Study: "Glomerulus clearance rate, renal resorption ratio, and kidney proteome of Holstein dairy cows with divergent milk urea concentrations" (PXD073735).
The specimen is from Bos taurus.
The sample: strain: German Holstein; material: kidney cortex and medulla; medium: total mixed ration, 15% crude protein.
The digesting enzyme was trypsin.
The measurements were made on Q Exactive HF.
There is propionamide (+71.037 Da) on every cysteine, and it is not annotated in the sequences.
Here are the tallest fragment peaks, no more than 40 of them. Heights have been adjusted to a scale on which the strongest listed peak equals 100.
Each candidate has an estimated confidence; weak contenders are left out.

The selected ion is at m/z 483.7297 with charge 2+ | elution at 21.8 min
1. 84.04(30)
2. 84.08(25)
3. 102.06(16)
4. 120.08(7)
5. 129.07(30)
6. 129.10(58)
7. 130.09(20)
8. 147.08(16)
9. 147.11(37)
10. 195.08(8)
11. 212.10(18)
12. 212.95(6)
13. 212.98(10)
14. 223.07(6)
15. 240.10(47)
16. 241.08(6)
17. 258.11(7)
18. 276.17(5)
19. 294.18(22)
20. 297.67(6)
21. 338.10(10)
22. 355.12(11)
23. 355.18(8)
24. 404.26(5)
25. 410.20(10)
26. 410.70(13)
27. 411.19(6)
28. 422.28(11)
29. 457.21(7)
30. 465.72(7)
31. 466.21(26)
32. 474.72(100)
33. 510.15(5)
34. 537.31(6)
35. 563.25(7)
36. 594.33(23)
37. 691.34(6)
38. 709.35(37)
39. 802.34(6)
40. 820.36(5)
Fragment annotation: 147.11 [y1] | 294.18 [y2] | 422.28 [y3] | 537.31 [y4] | 594.33 [y5] | 297.67 [y5(2+)] | 709.35 [y6] | 355.18 [y6(2+)] | 258.11 [b2] | 129.10 [y1-H2O] | 130.09 [y1-NH3] | 276.17 [y2-H2O] | 404.26 [y3-H2O] | 691.34 [y6-H2O] | 410.20 [y7-H2O(2+)] | 410.70 [y7-NH3(2+)] | 240.10 [b2-H2O] | 241.08 [b2-NH3] | 355.12 [b3-H2O] | 802.34 [b7-H2O] | 102.06 [a1] | 474.72 [precursor-H2O(2+)] | 84.04 [imm. E-H2O] | 84.08 [imm. K-NH3] | 120.08 [imm. F]
Match: EQDGDKFK (0.99)
Mods: none | Bond coverage: 6 of 7 | Protein match: RBP2 protein (RBP2, A7MBG1) | Peptide ends: one end was not made by the enzyme | Stretches of unproven order: E1-Q2